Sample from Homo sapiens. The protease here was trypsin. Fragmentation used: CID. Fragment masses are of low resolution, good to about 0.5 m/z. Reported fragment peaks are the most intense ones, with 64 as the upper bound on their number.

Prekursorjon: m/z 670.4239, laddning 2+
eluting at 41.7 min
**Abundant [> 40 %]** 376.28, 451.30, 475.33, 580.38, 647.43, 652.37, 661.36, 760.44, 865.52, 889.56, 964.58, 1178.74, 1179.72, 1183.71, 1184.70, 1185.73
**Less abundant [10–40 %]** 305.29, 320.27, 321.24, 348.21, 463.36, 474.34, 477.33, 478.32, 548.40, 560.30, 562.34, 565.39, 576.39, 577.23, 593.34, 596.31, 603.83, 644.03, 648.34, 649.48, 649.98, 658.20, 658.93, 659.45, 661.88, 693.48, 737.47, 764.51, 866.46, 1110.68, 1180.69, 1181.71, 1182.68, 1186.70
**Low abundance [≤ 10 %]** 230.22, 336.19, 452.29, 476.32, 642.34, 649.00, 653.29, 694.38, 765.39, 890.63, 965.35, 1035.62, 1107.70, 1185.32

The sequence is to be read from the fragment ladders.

At charge 2+, a precursor m/z of 670.4239 gives a neutral mass of 1338.833 Da.

y ions: C-terminus first, starting mass water plus a proton (19.018):
y1 451.30: +432.28 = K(+304.21)
y2 580.38: +129.08 = E
y3 693.48: +113.10 = L/I
y4 764.51: +71.03 = A
y5 865.52: +101.01 = T
y6 964.58: +99.06 = V
Subtract the last y ion from the whole peptide (MH+): 375.26 = A with the terminal +304.21

b ladder, starting at 1.007 for a proton, read from the N-terminus:
b1 376.28: +375.27 = A with the terminal +304.21
b2 475.33: +99.05 = V
b3 576.39: +101.06 = T
b4 647.43: +71.04 = A
b5 760.44: +113.01 = L/I
b6 889.56: +129.12 = E
From the final b ion to the full peptide (MH+, water subtracted): 432.27 = K(+304.21)

Matched to (+304.21)-AVTAIEK(+304.21), 1338.837 Da calc. The steps do not tell L from I, so the letters chosen there are not shown by the ladders.

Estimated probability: 99%
Fragment assignments: 348.21 [a1]; 376.28 [b1]; 451.30 [y1]; 452.29 [y1 isotope]; 475.33 [b2]; 476.32 [b2 isotope]; 548.40 [a3]; 562.34 [y2-H2O]; 576.39 [b3]; 577.23 [b3 isotope]; 580.38 [y2]; 647.43 [b4]; 648.34 [b4 isotope]; 661.36 [precursor-H2O^2]; 693.48 [y3]; 694.38 [y3 isotope]; 760.44 [b5]; 764.51 [y4]; 765.39 [y4 isotope]; 865.52 [y5]; 866.46 [y5 isotope]; 889.56 [b6]; 890.63 [b6 isotope]; 964.58 [y6]